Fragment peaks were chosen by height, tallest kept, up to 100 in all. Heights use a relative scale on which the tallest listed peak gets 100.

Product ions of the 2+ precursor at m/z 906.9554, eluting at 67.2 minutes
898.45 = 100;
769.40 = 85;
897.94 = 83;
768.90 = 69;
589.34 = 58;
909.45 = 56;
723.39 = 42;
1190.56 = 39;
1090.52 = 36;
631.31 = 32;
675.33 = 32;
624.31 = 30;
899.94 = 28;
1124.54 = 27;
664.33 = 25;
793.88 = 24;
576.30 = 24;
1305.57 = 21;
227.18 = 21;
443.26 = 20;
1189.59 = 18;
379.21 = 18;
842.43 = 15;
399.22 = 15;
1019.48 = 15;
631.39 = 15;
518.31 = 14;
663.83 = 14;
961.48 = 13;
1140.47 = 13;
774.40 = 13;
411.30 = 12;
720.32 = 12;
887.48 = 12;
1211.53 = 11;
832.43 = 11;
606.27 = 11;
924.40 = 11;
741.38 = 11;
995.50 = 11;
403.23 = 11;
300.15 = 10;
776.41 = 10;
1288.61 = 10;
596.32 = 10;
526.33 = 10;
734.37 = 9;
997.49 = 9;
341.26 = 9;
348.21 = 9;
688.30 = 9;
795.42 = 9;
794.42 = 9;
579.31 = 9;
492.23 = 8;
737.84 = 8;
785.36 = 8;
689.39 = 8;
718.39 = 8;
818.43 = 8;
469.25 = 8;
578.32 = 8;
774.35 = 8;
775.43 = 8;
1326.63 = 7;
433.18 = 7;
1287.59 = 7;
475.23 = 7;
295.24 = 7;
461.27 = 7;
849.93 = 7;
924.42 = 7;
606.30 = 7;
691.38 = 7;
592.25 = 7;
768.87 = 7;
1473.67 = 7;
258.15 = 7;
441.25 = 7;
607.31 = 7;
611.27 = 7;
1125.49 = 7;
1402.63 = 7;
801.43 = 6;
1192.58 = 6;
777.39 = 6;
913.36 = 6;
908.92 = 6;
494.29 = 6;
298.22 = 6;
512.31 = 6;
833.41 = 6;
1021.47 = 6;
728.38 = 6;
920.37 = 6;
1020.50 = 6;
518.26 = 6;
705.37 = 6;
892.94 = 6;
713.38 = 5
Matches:
* EFPLHVAIWNNDTEK, 0.99
Mods: none
Calculated mass: 1811.8842 Da
Precursor error: +6.6 ppm
Matched intensity: 42%
Backbone bonds with an ion: 9 of 14
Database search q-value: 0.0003
Peak assignments: 492.23 -> y4, 606.27 -> y5 +N, 720.32 -> y6 +N, 1019.48 -> y8 +IW, 1090.52 -> y9 +A, 1189.59 -> y10 +V, 1326.63 -> y11 +H, 663.83 -> y11^2, 768.90 -> y13^2 +PL, 842.43 -> y14^2 +F, 624.31 -> b5, 723.39 -> b6 +V, 794.42 -> b7 +A, 258.15 -> y2-H2O, 833.41 -> y14-H2O^2, 469.25 -> b4-H2O, 606.30 -> b5-H2O, 705.37 -> b6-H2O, 776.41 -> b7-H2O, 596.32 -> a5, 897.94 -> precursor-H2O^2, 898.45 -> precursor-NH3^2, 348.21 -> int PLH, 518.31 -> int PLHVA, 631.39 -> int PLHVAI, 769.40 -> y13^2 13C, 795.42 -> b7 13C

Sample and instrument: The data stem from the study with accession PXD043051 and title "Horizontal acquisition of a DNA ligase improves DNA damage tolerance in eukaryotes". Species: Adineta vaga. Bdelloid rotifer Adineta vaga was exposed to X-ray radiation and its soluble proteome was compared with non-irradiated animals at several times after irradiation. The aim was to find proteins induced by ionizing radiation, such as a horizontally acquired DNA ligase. Experimental condition: material: whole animal soluble protein extract. Digestion enzyme: trypsin. Instrument for these spectra: timsTOF Pro.